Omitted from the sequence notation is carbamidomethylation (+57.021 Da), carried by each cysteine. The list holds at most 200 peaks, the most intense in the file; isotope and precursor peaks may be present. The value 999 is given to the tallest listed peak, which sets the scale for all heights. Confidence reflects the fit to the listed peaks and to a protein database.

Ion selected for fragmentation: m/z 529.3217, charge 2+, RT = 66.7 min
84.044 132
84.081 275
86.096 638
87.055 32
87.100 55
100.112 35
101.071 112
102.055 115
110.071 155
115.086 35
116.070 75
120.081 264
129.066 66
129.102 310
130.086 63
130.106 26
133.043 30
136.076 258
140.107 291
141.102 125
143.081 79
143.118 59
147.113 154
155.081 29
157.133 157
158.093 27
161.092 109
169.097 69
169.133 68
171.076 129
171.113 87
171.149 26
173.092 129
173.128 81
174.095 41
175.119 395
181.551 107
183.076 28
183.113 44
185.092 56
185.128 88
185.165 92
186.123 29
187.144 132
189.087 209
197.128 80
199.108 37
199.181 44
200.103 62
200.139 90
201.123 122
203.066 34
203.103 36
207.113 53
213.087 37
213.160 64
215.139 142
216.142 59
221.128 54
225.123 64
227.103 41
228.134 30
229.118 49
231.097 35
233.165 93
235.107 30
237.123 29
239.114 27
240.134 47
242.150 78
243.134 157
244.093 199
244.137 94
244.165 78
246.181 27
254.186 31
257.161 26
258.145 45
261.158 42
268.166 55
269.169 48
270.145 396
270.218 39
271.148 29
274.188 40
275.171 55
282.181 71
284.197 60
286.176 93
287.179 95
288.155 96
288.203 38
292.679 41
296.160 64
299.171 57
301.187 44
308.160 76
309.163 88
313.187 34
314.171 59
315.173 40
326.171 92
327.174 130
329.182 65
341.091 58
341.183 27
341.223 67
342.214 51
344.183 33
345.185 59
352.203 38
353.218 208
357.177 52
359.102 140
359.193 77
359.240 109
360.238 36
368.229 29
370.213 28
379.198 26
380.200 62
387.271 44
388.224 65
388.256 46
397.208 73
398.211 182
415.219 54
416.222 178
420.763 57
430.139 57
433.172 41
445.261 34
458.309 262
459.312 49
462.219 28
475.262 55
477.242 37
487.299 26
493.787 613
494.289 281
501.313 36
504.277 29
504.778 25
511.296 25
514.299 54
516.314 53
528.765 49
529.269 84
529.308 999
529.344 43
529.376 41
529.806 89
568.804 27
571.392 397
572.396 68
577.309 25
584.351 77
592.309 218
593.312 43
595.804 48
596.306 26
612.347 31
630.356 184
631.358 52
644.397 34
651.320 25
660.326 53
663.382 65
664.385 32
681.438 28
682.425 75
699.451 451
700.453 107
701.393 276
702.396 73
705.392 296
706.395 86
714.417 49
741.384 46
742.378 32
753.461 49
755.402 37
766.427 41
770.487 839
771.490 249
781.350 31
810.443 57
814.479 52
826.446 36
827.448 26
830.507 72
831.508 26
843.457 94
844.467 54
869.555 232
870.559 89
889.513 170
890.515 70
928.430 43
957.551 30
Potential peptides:
  STVAQLVK(prop)R	probable
Modified residues: propionylation on K8
Chemical formula: C46H84N14O14
Mass error: -0.3 ppm
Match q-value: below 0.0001
Organism: Homo sapiens
Measured neutral mass: 1056.629 Da
Order not fixed by the main ion series: S1-T2
Peak assignments:
ion	m/z
y1	175.12
y2	359.24
y3	458.31
y4	571.39
y5	699.45
y6	770.49
y7	869.56
b2	189.09
b3	288.16
b4	359.19
y1-NH3	158.09
y2-NH3	342.21
y5-NH3	682.43
y6-NH3	753.46
b2-H2O	171.08
b3-H2O	270.15
b4-H2O	341.18
a2	161.09
internal VAQ	299.17
internal AQL	313.19
immonium Q-NH3	84.04
immonium L/I	86.10
immonium Q	101.07
immonium L/I iso1	87.10
b3-H2O iso1	271.15
y3 iso1	459.31
y4 iso1	572.40
y5 iso1	700.45
y6 iso1	771.49
y7 iso1	870.56

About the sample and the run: Species listed for the study: Escherichia coli and Homo sapiens. Sample details: strain: A549; material: cells; treatment: no fixation; dose: 1 mM labeling reagent; time: 30 min labeling; medium: Ham's F-12K with 10% FBS. The peptides result from digestion with trypsin. MS/MS on Orbitrap Eclipse, fragmentation by HCD.